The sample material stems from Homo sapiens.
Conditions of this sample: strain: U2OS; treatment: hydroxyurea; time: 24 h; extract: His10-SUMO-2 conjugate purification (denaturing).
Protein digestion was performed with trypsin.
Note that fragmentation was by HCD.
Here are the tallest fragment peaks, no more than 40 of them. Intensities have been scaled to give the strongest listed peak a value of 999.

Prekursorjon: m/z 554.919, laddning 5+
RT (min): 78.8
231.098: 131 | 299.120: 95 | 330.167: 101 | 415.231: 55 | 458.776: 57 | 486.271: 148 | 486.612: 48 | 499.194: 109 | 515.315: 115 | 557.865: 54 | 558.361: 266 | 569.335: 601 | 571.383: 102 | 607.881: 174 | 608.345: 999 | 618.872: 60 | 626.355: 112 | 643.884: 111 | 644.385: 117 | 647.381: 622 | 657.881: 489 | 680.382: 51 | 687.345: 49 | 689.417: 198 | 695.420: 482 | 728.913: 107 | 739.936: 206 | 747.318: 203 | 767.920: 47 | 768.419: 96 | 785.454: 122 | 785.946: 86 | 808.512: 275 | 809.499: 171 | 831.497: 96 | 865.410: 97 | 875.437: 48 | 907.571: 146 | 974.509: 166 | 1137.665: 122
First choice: KIVSTHHLLADVYGVTEVLHGLQLK
Assignment confidence: probable
Mods: none | Molecular formula: C127H208N34O35 | Calculated mass: 2769.5541 Da | Share of listed intensity explained: 65% | Bonds covered: 11 of 24
Fragment annotation:
231.098 → int(TE)
330.167 → int(VTE)
458.776 → b8++
486.271 → y13+++
515.315 → b9++
558.361 → y5
569.335 → y10++
608.345 → b11++
618.872 → y11++
647.381 → y12++
657.881 → b12++
695.420 → y6
728.913 → y13++
767.920 → b14++
808.512 → y7
907.571 → y8
1137.665 → y10